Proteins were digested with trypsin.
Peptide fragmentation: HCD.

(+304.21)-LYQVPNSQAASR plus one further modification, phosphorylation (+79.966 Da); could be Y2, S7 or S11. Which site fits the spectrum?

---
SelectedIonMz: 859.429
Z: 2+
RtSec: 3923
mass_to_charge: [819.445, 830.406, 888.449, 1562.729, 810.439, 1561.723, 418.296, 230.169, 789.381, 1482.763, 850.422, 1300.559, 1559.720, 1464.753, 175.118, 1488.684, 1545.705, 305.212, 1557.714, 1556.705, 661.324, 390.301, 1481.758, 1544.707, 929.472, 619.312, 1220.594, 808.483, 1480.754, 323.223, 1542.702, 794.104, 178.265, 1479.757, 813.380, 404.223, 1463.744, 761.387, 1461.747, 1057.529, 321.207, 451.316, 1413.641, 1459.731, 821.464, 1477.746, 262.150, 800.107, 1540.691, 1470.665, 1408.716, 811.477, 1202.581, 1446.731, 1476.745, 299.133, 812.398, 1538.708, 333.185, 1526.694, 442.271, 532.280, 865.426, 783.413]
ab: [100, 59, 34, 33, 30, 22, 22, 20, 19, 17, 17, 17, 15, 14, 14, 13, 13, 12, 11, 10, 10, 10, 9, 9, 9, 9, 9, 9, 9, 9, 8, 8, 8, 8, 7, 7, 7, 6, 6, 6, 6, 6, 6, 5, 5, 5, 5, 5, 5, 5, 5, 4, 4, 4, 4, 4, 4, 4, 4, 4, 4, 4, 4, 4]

Modification at Y2 explains b3+ at 789.381, y8+ at 830.406 and b4+ at 888.449; modification at S7 does not. Y2 accounts for b3+ at 789.381, y8+ at 830.406 and b4+ at 888.449, which S11 cannot do. The answer is Y2, corresponding to (+304.21)-LY(+79.97)QVPNSQAASR.

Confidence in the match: almost certain, 99%
Matched peaks:
* 175.118 = y1+
* 262.150 = y2+
* 333.185 = y3+
* 404.223 = y4+
* 532.280 = y5+
* 619.312 = y6+
* 830.406 = y8+
* 929.472 = y9+
* 1057.529 = y10+
* 1300.559 = y11+
* 418.296 = b1+
* 661.324 = b2+
* 789.381 = b3+
* 888.449 = b4+
* 812.398 = y8-H2O+
* 813.380 = y8-NH3+
* 390.301 = a1+
* 761.387 = a3+
* 810.439 = p-H3PO4++
* 850.422 = p-H2O++
* 299.133 = internal-PNS
* 305.212 = cleaved tag